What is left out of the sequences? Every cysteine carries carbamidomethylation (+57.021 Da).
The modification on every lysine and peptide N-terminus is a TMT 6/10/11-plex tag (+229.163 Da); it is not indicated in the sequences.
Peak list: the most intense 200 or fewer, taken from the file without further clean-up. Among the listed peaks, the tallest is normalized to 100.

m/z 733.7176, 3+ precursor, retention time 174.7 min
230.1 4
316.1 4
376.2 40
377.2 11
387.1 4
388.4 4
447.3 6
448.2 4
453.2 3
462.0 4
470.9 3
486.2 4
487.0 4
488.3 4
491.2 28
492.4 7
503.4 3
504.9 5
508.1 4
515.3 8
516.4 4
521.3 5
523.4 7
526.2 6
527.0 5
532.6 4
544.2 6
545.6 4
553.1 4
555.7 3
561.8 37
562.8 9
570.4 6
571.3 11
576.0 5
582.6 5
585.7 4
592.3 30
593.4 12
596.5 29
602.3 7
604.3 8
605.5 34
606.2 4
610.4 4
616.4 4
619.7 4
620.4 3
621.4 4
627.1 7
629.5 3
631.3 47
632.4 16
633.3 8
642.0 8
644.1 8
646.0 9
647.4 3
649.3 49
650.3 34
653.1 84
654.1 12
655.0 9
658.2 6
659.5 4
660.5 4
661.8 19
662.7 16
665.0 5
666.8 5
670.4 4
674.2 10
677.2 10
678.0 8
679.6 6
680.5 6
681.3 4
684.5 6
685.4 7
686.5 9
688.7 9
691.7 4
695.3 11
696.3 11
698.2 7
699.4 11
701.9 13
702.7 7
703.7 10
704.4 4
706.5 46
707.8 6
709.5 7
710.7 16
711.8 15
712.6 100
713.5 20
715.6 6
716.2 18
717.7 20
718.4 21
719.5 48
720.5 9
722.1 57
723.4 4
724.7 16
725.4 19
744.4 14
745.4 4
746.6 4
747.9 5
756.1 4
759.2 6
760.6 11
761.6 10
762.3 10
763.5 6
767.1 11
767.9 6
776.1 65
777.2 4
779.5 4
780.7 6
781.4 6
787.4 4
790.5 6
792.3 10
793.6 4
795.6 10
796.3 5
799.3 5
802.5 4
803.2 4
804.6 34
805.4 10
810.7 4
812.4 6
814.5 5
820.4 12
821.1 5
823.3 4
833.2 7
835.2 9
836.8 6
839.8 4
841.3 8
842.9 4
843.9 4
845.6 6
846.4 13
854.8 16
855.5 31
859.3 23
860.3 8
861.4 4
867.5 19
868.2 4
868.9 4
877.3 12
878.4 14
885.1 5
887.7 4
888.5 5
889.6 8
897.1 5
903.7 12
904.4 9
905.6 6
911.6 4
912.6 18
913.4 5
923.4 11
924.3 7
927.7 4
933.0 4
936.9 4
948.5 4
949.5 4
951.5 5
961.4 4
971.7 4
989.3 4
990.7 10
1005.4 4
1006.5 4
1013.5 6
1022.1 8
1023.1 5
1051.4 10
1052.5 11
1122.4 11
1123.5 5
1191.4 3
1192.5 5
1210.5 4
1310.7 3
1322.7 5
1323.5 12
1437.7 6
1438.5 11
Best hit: VGW[+15.9949]STM[+15.9949]QASLDLGTDK
How sure: 65%
Also possible: anything else, 35%
Precursor neutral mass: 2198.131 Da
Identified fragments: y(11)(2+) = 712.6, b(10)-H2O(2+) = 653.1, b(12)(2+) = 776.1, y(4) = 649.3, b(11)(2+) = 719.5, y(4)-H2O = 631.3, y(1) = 376.2, b(8)(2+) = 561.8, b(9)(2+) = 605.5, b(13)(2+) = 804.6, y(3) = 592.3, b(9)-H2O(2+) = 596.5, y(2) = 491.2, b(10)(2+) = 661.8, b(15)(2+) = 912.6, y(4)-H2O iso1 = 632.4, y(5)-H2O = 744.4, y(6) = 877.3, y(3) iso1 = 593.4, y(1) iso1 = 377.2, b(12)-H2O(2+) = 767.1, b(6) = 923.4, b(8) = 1122.4, b(7) = 1051.4, y(5) = 762.3, y(7) = 990.7, y(2) iso1 = 492.4, b(6) iso1 = 924.3, y(5) iso1 = 763.5, b(11) = 1437.7, b(8) iso1 = 1123.5, b(10) = 1322.7

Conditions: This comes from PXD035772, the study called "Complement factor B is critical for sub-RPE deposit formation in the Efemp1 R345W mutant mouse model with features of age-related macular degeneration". Origin (species): Mus musculus. The study tests whether alternative complement pathway factor B (Cfb) is needed for sub-RPE deposit formation in Efemp1 R345W knock-in mice, a model with features of age-related macular degeneration. Eye proteomes from aged mice of different genotypes were compared by TMT11 multiplexed quantitative proteomics. All runs are fractions of one pooled labelled sample. Protein cleavage by trypsin. Data were collected with CID fragmentation on Orbitrap Fusion Lumos. Expect fragment mass errors of up to 0.5 m/z.